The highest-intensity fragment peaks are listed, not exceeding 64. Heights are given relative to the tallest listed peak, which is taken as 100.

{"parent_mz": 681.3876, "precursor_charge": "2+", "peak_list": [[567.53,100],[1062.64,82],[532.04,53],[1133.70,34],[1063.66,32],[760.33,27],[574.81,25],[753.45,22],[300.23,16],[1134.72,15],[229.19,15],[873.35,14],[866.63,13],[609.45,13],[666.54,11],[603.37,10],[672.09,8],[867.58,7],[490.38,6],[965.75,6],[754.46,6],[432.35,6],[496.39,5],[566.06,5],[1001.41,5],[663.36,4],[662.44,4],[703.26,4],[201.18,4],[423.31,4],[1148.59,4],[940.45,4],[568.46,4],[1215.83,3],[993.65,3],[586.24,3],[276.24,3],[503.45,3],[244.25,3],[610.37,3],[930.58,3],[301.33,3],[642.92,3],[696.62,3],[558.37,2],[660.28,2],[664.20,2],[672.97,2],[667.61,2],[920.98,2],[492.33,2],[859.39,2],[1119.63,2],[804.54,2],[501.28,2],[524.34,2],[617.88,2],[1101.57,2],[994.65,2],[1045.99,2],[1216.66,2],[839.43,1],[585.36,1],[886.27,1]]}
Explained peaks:
mz,ion
201.18,a2
229.19,b2
300.23,b3
432.35,y4
496.39,b5
503.45,y5
532.04,y10++
567.53,y11++
609.45,b6
610.37,b6 isotope
666.54,y6
667.61,y6 isotope
753.45,y7
754.46,y7 isotope
859.39,b8
866.63,y8
867.58,y8 isotope
930.58,b9
965.75,y9
1062.64,y10
1063.66,y10 isotope
1133.70,y11
1134.72,y11 isotope
1215.83,b12
1216.66,b12 isotope
Suggested sequence: VEAPVLSYATALK
Estimated confidence: 0.99
Alternative assignments: none
Modified residues: none
Precursor mass error: +0.3 ppm
Bonds covered: 9 of 12

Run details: The study covers Bathymodiolus thermophilus and Bathymodiolus azoricus. Experimental condition: material: gill tissue. For digestion, trypsin was used. Expect fragment mass errors of up to 0.5 m/z.